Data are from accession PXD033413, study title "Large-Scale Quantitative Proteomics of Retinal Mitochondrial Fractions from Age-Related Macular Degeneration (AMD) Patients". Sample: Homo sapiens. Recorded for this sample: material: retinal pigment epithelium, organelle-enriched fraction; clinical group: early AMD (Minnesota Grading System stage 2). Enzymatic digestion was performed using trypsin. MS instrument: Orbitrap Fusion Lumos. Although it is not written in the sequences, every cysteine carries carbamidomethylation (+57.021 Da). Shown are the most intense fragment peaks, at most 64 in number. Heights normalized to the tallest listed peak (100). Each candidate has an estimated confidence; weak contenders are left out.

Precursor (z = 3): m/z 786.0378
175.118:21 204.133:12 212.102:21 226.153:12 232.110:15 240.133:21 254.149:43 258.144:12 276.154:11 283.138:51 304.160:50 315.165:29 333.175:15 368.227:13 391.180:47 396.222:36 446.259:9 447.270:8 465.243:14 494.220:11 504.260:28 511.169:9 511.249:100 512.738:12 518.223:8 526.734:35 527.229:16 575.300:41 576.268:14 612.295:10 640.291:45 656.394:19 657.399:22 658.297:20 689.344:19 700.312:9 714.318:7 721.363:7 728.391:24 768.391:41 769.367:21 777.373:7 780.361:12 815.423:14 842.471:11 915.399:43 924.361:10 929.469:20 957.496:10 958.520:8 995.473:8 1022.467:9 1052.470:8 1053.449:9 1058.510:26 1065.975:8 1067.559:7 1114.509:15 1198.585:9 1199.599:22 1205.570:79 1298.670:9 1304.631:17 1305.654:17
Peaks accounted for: {"175.118": "y1", "304.160": "y2", "728.391": "y6", "815.423": "y7", "929.469": "y8", "465.243": "y8²⁺", "1058.510": "y9", "1205.570": "y10", "1304.631": "y11", "721.363": "y12²⁺", "1022.467": "y18²⁺", "1065.975": "y19²⁺", "1114.509": "y20²⁺", "226.153": "b2", "915.399": "b9", "1052.470": "b10", "526.734": "b10²⁺", "576.268": "b11²⁺", "714.318": "b13²⁺", "777.373": "y13-NH3²⁺", "396.222": "b4-H2O", "640.291": "b7-NH3", "518.223": "b10-NH3²⁺", "780.361": "prec-NH3³⁺"}
Sequence: KPSTEGGEEHVFENSPVLDER (98%)
PTMs: none
Chemical formula: C100H154N28O38
Calculated mass: 2355.0979 Da
Error: -2.7 ppm
Matched intensity: 40%
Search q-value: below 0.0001
Species: Homo sapiens
Observed mass: 2355.092 Da